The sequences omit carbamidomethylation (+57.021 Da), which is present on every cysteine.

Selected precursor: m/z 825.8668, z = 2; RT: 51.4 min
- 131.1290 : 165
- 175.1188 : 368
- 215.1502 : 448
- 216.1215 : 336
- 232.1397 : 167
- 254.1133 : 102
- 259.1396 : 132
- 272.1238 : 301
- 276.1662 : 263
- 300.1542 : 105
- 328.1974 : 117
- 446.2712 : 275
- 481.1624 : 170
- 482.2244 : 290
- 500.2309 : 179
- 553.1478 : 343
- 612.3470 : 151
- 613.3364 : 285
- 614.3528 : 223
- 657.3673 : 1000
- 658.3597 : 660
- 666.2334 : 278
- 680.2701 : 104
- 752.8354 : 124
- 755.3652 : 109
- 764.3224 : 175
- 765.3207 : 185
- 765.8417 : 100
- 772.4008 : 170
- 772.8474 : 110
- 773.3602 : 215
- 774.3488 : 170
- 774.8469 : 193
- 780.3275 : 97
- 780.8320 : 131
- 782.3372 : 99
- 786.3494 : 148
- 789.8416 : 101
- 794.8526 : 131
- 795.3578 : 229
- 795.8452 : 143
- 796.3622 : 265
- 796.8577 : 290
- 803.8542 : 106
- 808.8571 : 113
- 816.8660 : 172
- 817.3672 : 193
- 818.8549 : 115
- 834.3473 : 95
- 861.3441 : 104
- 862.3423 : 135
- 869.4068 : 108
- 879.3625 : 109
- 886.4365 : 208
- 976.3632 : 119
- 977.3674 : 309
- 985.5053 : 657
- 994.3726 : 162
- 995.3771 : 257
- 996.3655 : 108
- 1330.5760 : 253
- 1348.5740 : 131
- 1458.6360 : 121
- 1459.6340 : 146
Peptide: EAALDIVNDPNGITR with an iron(III) ion in place of three protons (+52.911 Da); the site is not settled, very likely
Protein's organism: Synechocystis sp.
Interpreted peaks: 657.3673 -> y6 | 985.5053 -> y9 | 175.1188 -> y1 | 553.1478 -> b5 | 272.1238 -> b3 | 666.2334 -> b6 | 446.2712 -> y4 | 276.1662 -> y2 | 886.4365 -> y8 | 817.3672 -> precursor-H2O++ isotope | 816.8660 -> precursor-H2O++ | 772.4008 -> y7 | 994.3726 -> b9 | 259.1396 -> y2-NH3 | 752.8354 -> y14-NH3++ | 976.3632 -> b9-H2O | 755.3652 -> y7-NH3 | 869.4068 -> y8-NH3 | 254.1133 -> b3-H2O

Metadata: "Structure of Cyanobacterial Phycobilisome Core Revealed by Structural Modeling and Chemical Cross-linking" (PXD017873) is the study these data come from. The sample was obtained from Synechocystis sp. PCC 6803 substr. GT-S. The sample: treatment: BS3 chemical cross-linking. Proteins were cut into peptides with trypsin. Measurements were performed with Q Exactive HF as the instrument.